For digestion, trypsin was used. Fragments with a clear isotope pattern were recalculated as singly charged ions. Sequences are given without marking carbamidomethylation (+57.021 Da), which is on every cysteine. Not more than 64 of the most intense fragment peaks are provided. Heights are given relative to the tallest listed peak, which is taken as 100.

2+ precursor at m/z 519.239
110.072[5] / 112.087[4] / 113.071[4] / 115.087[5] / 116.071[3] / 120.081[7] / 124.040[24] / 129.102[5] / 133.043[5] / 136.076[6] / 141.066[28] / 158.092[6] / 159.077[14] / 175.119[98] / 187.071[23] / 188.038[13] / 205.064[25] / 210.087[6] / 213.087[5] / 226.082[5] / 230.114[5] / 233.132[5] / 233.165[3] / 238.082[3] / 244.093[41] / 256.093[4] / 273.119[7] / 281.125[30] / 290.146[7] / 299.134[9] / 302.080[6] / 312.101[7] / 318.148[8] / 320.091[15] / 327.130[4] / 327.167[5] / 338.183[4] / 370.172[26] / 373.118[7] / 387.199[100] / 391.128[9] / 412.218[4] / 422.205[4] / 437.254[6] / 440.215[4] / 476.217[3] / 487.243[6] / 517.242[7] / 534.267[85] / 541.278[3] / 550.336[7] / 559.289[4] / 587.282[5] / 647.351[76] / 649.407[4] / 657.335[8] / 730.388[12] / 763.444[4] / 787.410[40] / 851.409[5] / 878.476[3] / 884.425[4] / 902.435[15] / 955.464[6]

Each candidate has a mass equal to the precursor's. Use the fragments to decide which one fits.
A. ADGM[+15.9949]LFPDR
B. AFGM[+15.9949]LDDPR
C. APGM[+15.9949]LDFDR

A
The matched b and y ions number 9 for A, 2 for B and 2 for C.

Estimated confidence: firm
Peaks accounted for: imm. R-NH3 = 112.09, imm. F = 120.08, y1-NH3 = 158.09, a2 = 159.08, y1 = 175.12, b2 = 187.07, GM[+15.9949] internal = 205.06, PD internal = 213.09, b3-H2O = 226.08, b3 = 244.09, y2-NH3 = 273.12, y2 = 290.15, GM[+15.9949]L internal = 318.15, DGM[+15.9949] internal = 320.09, b4-CH4SO = 327.13, y3-NH3 = 370.17, b4-H2O = 373.12, y3 = 387.20, b4 = 391.13, b5-CH4SO = 440.22, precursor-CH4SO++ = 487.24, y4-NH3 = 517.24, y4 = 534.27, b6-CH4SO = 587.28, y5 = 647.35, y6-CH4SO = 730.39, y7-CH4SO = 787.41, y7 = 851.41, y8-CH4SO = 902.44